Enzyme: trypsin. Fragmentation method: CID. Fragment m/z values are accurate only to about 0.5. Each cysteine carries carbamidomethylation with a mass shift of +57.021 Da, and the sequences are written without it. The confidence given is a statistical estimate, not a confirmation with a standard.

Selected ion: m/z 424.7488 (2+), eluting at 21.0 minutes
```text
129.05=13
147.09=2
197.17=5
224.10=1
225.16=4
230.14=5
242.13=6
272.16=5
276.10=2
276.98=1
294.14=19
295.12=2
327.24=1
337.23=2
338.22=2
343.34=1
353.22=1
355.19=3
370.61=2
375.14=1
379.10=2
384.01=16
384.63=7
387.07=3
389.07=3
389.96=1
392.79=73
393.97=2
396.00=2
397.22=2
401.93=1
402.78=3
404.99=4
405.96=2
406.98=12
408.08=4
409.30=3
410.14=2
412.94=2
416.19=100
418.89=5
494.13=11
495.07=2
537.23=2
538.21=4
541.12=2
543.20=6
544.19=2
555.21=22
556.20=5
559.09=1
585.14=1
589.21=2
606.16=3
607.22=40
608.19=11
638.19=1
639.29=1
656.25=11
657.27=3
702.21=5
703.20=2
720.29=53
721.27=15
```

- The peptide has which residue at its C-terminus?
  The residue is lysine (K).

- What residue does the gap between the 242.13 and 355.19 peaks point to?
  A residue mass of 113.08, that of leucine or isoleucine (L/I), matches the observed gap of 113.06.

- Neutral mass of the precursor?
  The expression (m/z − 1.00728) × 2 evaluates to 847.483 Da.

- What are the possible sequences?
  KLLAEM(ox)K - 99%

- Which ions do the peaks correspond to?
  y1-H2O at 129.05; b2-NH3 at 225.16; b2 at 242.13; y2-H2O at 276.10; y2 at 294.14; b3-NH3 at 338.22; b3 at 355.19; y4 at 494.13; y4 iso1 at 495.07; b5-H2O at 537.23; b5-NH3 at 538.21; b5 at 555.21; b5 iso1 at 556.20; y5 at 607.22; y5 iso1 at 608.19; y6 at 720.29; y6 iso1 at 721.27

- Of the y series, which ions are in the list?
  y2, y4, y5 and y6.

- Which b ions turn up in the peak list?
  b2, b3 and b5.